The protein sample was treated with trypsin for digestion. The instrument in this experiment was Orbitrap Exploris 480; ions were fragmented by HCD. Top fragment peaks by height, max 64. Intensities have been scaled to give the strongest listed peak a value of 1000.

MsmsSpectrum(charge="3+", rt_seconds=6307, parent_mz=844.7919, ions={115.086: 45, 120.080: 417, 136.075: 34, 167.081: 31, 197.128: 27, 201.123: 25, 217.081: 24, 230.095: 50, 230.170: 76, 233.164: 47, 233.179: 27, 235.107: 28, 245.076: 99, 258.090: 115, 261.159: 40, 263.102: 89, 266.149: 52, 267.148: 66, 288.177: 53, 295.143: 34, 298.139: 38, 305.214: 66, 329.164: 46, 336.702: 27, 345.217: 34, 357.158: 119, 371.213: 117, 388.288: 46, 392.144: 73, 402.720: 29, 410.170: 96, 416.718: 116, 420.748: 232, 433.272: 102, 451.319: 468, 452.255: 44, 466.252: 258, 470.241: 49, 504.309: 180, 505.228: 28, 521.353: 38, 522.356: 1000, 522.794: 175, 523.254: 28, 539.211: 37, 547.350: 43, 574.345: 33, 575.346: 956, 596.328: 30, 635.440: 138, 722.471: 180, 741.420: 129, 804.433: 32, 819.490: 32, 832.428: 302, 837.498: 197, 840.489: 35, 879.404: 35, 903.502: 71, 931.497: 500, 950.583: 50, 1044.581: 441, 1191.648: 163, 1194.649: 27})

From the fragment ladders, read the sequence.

Precursor m/z = 844.7919, charge = 3+, neutral mass = 2531.354 Da.

y series, C-terminal end first, starting from the mass of water plus a proton (19.018):
y1 451.319: +432.301 = K(+304.21)
y2 522.356: +71.037 = A
y3 635.440: +113.084 = L/I
y4 722.471: +87.031 = S
y5 837.498: +115.027 = D
y6 950.583: +113.085 = L/I
y8 1194.649: +244.066 = a gap consistent with D + E
Delta (MH+ - last y): 1337.71 = an open gap

b ladder, read from the N-terminal end, beginning with a proton (1.007):
b1 433.272: +432.265 = Q with the terminal +304.21
b2 504.309: +71.037 = A
b3 575.346: +71.037 = A
b5 832.428: +257.082 = a gap consistent with C(+57.02) + P, or E + Q
b6 931.497: +99.069 = V
b7 1044.581: +113.084 = L/I
b8 1191.648: +147.067 = F

From b 1191.648, y 1194.649 and the neutral mass: 147.07 = F

From these steps alone: [TMTpro]-QAA<gap 257.082>VLFF<gap 244.066>LDSLAK[TMTpro]. Mass does not tell L from I, so L stands for either.

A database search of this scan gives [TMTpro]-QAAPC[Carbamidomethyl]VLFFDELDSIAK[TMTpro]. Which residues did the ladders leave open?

257.082 Da is PC[Carbamidomethyl], whose residues add up to 257.083.
244.066 Da is DE, whose residues add up to 244.070.
Calculated mass 2531.359 Da; observed 2531.354 Da.

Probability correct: 99%
Explained peaks:
ion	m/z
imm. F	120.080
internal-SI	201.123
internal-DE-CO	217.081
internal-PC[Carbamidomethyl]-CO	230.095
internal-LF-CO	233.164
internal-FD-CO	235.107
internal-DE	245.076
internal-PC[Carbamidomethyl]	258.090
internal-LF	261.159
internal-FD	263.102
internal-FF-CO	267.148
internal-FF	295.143
whole tag	305.214
internal-PC[Carbamidomethyl]V	357.158
internal-FDE	392.144
internal-FFD	410.170
b1	433.272
y1	451.319
internal-PC[Carbamidomethyl]VL	470.241
b2	504.309
internal-FDEL	505.228
y2	522.356
internal-LFFD	523.254
internal-FFDE	539.211
a3	547.350
b3	575.346
y3	635.440
y4	722.471
a5	804.433
y5-H2O	819.490
b5	832.428
y5	837.498
a6	903.502
b6	931.497
y6	950.583
b7	1044.581
b8	1191.648
y8	1194.649